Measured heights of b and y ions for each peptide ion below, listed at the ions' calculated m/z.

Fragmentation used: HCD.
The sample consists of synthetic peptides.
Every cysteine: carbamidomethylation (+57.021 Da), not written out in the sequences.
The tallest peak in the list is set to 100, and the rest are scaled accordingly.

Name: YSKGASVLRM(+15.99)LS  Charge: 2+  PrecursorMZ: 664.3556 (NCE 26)
106.05 , 1 "y1"
219.13 , 1 "y2"
251.10 , 9 "b2"
366.17 , 4 "y3"
379.20 , 16 "b3"
436.22 , 9 "b4"
481.77 , 3 "b9 2+"
507.26 , 11 "b5"
522.27 , 13 "y4"
539.31 , 100 "y10 2+"
555.29 , 15 "b10 2+"
582.82 , 40 "y11 2+"
594.29 , 6 "b6"
611.83 , 67 "b11 2+"
635.35 , 18 "y5"
693.36 , 6 "b7"
734.42 , 9 "y6"
806.44 , 4 "b8"
821.45 , 24 "y7"
892.49 , 11 "y8"
949.51 , 52 "y9"
962.54 , 3 "b9"
1077.61 , 6 "y10"
1109.58 , 1 "b10"
1164.64 , 1 "y11"

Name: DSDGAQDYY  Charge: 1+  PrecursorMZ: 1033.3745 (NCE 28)
182.08 , 14 "y1"
203.07 , 10 "b2"
318.09 , 8 "b3"
345.14 , 25 "y2"
375.11 , 30 "b4"
446.15 , 100 "b5"
460.17 , 6 "y3"
574.21 , 75 "b6"
588.23 , 29 "y4"
659.27 , 3 "y5"
689.24 , 88 "b7"
831.32 , 7 "y7"
852.30 , 50 "b8"

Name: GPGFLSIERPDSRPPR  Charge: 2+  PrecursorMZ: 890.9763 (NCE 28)
175.12 , 12 "y1"
369.22 , 42 "y3"
490.77 , 26 "y8 2+"
525.33 , 7 "y4"
559.29 , 15 "b6"
612.36 , 96 "y5"
706.87 , 10 "b13 2+"
711.89 , 6 "y12 2+"
727.38 , 23 "y6"
801.41 , 9 "b8"
803.92 , 34 "b15 2+"
813.94 , 21 "y14 2+"
824.44 , 14 "y7"
957.52 , 14 "b9"
980.54 , 15 "y8"
1169.59 , 100 "b11"
1412.73 , 16 "b13"

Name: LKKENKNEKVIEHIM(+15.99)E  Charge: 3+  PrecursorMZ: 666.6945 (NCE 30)
148.06 , 15 "y1"
242.19 , 26 "b2"
295.10 , 50 "y2"
408.18 , 19 "y3"
492.78 , 6 "b8 2+"
545.24 , 12 "y4"
556.82 , 27 "b9 2+"
606.36 , 23 "b10 2+"
674.28 , 6 "y5"
727.42 , 7 "b12 2+"
750.38 , 7 "y12 2+"
795.95 , 50 "b13 2+"
814.90 , 28 "y13 2+"
852.49 , 34 "b14 2+"
878.95 , 100 "y14 2+"
886.43 , 16 "y7"

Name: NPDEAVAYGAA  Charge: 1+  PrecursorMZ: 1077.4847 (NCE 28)
212.10 , 9 "b2"
218.11 , 3 "y3"
327.13 , 6 "b3"
381.18 , 6 "y4"
452.21 , 4 "y5"
456.17 , 32 "b4"
527.21 , 100 "b5"
551.28 , 4 "y6"
622.32 , 2 "y7"
626.28 , 77 "b6"
697.32 , 64 "b7"
860.38 , 20 "b8"
917.40 , 13 "b9"
963.44 , 3 "y10"
988.44 , 10 "b10"